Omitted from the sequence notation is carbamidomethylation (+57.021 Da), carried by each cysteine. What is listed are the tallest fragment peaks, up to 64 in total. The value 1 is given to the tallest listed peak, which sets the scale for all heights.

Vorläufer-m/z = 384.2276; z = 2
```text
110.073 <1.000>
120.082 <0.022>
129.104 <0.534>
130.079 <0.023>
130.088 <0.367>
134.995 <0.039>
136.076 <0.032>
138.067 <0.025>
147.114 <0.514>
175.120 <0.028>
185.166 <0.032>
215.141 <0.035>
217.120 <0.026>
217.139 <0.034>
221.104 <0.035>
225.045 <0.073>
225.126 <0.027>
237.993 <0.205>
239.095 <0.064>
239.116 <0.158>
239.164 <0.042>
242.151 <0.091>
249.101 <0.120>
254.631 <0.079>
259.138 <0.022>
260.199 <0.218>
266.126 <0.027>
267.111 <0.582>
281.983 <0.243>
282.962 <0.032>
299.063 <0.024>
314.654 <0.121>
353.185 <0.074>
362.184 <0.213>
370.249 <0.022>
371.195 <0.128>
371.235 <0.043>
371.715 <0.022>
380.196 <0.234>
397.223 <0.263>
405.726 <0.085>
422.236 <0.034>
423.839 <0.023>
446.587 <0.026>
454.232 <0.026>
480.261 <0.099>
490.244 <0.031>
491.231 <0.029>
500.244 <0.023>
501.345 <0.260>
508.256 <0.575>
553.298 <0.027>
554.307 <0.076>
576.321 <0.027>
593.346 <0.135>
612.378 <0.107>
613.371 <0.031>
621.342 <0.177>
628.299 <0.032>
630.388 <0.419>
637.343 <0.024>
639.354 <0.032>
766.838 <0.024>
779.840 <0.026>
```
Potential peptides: {"HELQLK": "high, 98%"}
Elemental formula: C34H58N10O10 | Calculated monoisotopic mass: 766.4337 Da | Mass error: +9.0 ppm | Cleavages seen: 5 of 5 | Protein: F-box and leucine-rich repeat protein 13 (FBXL13, Q8NEE6) | Taxon: Homo sapiens | Neutral mass: 766.441 Da | Order not shown by the fragments: none
Fragment annotation: 110.07 = Imm-H, 129.10 = y1-H2O, 130.09 = y1-NH3, 147.11 = y1, 239.12 = a2, 242.15 = LQ internal, 249.10 = b2-H2O, 254.63 = b4²⁺, 260.20 = y2, 267.11 = b2, 353.19 = ELQ-H2O internal, 362.18 = b3-H2O, 370.25 = y3-H2O, 371.20 = ELQ internal, 371.24 = y3-NH3, 380.20 = b3, 480.26 = a4, 490.24 = b4-H2O, 491.23 = b4-NH3, 501.35 = y4, 508.26 = b4, 593.35 = a5, 612.38 = y5-H2O, 621.34 = b5, 630.39 = y5

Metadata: Sample organism: Homo sapiens. Enzyme used for proteolysis: trypsin. The fragmentation method was HCD.